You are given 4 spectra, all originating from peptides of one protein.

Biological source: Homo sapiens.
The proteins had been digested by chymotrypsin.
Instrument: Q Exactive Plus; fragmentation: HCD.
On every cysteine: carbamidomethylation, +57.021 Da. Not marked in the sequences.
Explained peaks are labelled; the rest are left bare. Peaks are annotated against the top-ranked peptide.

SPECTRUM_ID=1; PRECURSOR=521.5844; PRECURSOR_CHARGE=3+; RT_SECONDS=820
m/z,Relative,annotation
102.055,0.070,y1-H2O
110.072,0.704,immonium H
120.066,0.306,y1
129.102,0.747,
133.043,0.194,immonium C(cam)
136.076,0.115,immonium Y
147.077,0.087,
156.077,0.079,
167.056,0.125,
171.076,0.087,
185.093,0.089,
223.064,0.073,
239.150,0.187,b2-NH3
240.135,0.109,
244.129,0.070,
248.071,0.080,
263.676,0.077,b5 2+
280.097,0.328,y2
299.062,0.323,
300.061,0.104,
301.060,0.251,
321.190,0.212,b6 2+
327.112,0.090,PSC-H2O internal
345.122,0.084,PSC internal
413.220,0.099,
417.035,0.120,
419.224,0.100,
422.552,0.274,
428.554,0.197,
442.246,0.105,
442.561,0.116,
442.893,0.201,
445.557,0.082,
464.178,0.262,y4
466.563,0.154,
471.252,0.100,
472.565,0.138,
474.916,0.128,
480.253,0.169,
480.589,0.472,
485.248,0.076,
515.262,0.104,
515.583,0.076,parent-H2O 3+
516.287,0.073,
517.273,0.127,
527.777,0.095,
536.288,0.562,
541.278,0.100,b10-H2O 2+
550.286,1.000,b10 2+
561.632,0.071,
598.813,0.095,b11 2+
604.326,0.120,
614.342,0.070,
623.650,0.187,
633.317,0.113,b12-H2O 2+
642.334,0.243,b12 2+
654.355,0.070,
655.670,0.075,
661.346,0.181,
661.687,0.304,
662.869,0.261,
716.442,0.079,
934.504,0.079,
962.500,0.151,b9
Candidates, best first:
1. VRAKADSAYHPSCT (0.99)

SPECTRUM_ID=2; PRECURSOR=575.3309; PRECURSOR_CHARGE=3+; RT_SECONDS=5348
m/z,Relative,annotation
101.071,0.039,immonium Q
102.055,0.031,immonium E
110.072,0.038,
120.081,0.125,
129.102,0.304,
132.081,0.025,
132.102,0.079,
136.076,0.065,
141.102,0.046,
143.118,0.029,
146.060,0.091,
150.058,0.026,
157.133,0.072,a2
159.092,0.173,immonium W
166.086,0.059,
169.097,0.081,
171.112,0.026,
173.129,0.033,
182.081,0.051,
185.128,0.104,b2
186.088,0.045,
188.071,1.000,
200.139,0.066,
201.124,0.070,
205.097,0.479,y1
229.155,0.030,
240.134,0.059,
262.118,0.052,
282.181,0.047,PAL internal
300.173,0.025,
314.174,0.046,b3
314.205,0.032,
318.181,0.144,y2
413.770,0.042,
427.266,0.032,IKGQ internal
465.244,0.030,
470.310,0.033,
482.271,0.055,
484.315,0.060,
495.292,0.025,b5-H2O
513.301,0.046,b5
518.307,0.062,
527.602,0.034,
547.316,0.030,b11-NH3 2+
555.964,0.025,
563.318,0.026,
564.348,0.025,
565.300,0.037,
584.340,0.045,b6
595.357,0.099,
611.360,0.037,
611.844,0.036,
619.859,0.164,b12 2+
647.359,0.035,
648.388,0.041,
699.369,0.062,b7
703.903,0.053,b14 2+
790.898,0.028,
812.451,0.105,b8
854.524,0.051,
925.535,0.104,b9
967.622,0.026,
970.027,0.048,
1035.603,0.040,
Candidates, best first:
1. IAEKAADIIKGQPALW (0.99)

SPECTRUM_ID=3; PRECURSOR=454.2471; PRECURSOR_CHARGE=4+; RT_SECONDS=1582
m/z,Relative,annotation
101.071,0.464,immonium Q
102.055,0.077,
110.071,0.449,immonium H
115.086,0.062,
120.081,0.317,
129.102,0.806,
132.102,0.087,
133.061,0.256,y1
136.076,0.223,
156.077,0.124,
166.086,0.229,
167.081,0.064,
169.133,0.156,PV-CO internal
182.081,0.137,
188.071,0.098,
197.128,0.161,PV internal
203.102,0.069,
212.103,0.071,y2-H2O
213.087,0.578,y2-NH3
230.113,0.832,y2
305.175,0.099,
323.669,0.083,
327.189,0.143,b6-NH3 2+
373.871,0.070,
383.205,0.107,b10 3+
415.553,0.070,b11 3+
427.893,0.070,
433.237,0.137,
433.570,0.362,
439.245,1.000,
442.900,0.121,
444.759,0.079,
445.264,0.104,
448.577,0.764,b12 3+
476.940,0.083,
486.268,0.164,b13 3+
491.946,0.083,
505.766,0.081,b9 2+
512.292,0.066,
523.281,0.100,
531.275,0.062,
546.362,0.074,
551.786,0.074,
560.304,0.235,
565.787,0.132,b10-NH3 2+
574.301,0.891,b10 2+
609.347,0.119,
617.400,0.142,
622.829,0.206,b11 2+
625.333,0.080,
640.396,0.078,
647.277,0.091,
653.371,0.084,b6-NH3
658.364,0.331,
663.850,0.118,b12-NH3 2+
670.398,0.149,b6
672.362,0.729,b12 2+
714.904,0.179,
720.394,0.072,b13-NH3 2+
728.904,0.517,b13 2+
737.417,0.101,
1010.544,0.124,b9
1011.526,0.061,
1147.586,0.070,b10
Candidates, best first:
1. KLRSANPQDHPVIQPN (0.99)

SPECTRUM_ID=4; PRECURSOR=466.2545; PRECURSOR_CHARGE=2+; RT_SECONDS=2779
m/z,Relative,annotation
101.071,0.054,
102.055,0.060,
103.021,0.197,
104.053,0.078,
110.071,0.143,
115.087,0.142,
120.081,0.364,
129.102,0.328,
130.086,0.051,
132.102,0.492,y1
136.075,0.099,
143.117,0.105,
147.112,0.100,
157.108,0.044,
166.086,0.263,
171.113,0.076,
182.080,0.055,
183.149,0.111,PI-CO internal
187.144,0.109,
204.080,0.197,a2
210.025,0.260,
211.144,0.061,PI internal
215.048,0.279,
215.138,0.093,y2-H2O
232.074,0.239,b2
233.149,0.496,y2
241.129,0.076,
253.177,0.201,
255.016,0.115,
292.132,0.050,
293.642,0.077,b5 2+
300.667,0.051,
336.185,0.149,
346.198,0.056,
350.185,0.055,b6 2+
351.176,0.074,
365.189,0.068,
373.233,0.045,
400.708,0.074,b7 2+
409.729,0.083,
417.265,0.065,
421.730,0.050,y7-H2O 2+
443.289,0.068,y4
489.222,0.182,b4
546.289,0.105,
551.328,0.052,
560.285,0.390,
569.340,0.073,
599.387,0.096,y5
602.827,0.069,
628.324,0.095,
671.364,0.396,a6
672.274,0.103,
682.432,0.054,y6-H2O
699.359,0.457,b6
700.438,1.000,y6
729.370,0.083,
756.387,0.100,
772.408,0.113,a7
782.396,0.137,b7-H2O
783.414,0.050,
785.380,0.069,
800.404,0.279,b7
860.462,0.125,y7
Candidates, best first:
1. ACTRPITL (0.99)

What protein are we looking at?
Choline dehydrogenase, mitochondrial (CHDH, Q8NE62).

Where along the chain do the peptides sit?
ACTRPITL (345-352), KLRSANPQDHPVIQPN (436-451), VRAKADSAYHPSCT (502-515), IAEKAADIIKGQPALW (563-578).

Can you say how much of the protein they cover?
54 of 594 residues, which is 9%.